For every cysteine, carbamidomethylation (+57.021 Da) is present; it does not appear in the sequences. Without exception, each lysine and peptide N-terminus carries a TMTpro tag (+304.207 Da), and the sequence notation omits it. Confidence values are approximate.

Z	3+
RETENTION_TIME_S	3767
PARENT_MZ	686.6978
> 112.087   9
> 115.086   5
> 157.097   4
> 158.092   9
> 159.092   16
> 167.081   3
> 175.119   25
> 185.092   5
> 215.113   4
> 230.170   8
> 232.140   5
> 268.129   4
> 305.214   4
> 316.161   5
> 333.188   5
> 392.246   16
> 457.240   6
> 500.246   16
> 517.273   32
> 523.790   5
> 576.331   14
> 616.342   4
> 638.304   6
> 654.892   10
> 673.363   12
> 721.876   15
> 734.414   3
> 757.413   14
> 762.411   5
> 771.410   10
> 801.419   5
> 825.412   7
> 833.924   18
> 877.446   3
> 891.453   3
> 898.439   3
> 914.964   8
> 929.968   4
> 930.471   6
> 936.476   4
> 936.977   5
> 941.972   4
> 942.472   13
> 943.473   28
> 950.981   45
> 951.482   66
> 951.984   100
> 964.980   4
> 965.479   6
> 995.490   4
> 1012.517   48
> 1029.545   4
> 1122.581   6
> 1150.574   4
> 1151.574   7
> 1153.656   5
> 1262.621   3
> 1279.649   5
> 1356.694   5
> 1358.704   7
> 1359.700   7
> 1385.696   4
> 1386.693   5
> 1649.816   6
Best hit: SPSWQRPNQGVPSTGR
Match probability: 0.99
Modified residues: only the fixed ones; Calculated mass: 2057.0727 Da; Precursor error: -0.6 ppm; Share of listed intensity explained: 45%; Backbone bonds with an ion: 11 of 15; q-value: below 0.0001; Organism: Homo sapiens; Order taken from the database: P2-S3, Q5-R6, P7-N8, P12-S13
Interpreted peaks: 112.087 = imm. R-NH3 | 157.097 = internal GV | 158.092 = y1-NH3 | 159.092 = imm. W | 167.081 = internal PS-H2O | 175.119 = y1 | 185.092 = internal PS | 215.113 = y2-NH3 | 232.140 = y2 | 305.214 = intact tag | 316.161 = y3-NH3 | 333.188 = y3 | 392.246 = b1 | 500.246 = y5-NH3 | 517.273 = y5 | 523.790 = b6++ | 576.331 = b3 | 616.342 = y6 | 673.363 = y7 | 721.876 = b10++ | 734.414 = a4 | 762.411 = b4 | 771.410 = b11++ | 801.419 = y8 | 825.412 = y15-NH3++ | 833.924 = y15++ | 898.439 = y9-NH3 | 995.490 = y10-NH3 | 1012.517 = y10 | 1029.545 = b6-NH3 | 1279.649 = y12-NH3 | 1649.816 = y15-NH3

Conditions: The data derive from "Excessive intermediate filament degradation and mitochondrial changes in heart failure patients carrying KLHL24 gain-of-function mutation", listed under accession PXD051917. The analysed material came from Homo sapiens. Digestion of the proteins employed trypsin. The mass spectrometer used was Orbitrap Exploris 480, with HCD as the fragmentation method.